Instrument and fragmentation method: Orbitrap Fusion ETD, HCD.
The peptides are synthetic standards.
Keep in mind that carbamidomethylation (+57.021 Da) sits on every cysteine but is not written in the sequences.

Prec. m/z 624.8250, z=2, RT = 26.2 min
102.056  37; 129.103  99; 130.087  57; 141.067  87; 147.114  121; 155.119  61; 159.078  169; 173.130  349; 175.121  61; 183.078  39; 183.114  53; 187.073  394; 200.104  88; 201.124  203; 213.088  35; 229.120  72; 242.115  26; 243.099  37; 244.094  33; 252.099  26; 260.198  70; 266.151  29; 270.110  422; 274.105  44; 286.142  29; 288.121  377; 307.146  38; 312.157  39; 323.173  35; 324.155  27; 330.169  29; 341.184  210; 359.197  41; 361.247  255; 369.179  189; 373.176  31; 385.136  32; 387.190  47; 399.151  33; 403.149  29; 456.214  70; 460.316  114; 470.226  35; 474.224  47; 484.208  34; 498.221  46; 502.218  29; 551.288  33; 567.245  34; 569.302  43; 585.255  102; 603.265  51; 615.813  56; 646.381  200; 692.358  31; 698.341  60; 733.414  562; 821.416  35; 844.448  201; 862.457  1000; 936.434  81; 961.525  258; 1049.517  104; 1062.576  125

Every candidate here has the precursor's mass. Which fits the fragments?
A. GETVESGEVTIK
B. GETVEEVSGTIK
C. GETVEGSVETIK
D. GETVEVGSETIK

A, i.e. GETVESGEVTIK.

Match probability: 0.99
Identified fragments: [(102.056, "Imm-E"), (129.103, "y(1)-H2O"), (130.087, "y(1)-NH3"), (147.114, "y(1)"), (159.078, "a(2)"), (173.130, "internal-TV-CO"), (183.114, "internal-TV-H2O"), (187.073, "b(2)"), (201.124, "internal-TV"), (229.120, "internal-VE"), (260.198, "y(2)"), (270.110, "b(3)-H2O"), (274.105, "internal-ESG"), (286.142, "internal-GEV"), (288.121, "b(3)"), (312.157, "internal-ETV-H2O"), (330.169, "internal-ETV"), (359.197, "a(4)"), (361.247, "y(3)"), (369.179, "b(4)-H2O"), (373.176, "internal-VESG"), (387.190, "b(4)"), (403.149, "internal-ESGE"), (460.316, "y(4)"), (498.221, "b(5)-H2O"), (585.255, "b(6)-H2O"), (603.265, "b(6)"), (615.813, "parent-H2O 2+"), (646.381, "y(6)"), (733.414, "y(7)"), (844.448, "y(8)-H2O"), (862.457, "y(8)"), (961.525, "y(9)"), (1062.576, "y(10)")]